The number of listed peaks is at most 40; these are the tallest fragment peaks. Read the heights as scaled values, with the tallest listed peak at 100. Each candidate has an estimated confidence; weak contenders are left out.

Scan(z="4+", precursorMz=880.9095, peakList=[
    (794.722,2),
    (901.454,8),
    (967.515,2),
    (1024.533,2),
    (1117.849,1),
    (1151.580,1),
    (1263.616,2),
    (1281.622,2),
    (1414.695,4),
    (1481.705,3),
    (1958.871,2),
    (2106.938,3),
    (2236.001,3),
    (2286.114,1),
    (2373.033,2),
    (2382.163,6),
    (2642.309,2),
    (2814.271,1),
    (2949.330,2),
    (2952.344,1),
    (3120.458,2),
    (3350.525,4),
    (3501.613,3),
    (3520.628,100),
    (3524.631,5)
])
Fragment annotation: 967.515 (y8), 1024.533 (y9), 2106.938 (y20), 2236.001 (y21), 2373.033 (y22), 3120.458 (y29), 3350.525 (y31), 1414.695 (b13), 3520.628 (prec)
Putative IDs:
1. GLTEGLHGFHVHEFGDN(deam)TAGC(cam)TSAGPHFNPLSR [uncertain]
Observed mass: 3519.609 Da

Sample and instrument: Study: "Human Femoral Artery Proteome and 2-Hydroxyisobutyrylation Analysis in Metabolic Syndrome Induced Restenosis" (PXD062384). Sample from Homo sapiens. The digesting enzyme was trypsin. For these measurements the instrument was timsTOF Pro. Where isotope peaks gave a fragment's charge, it was converted to its singly charged m/z.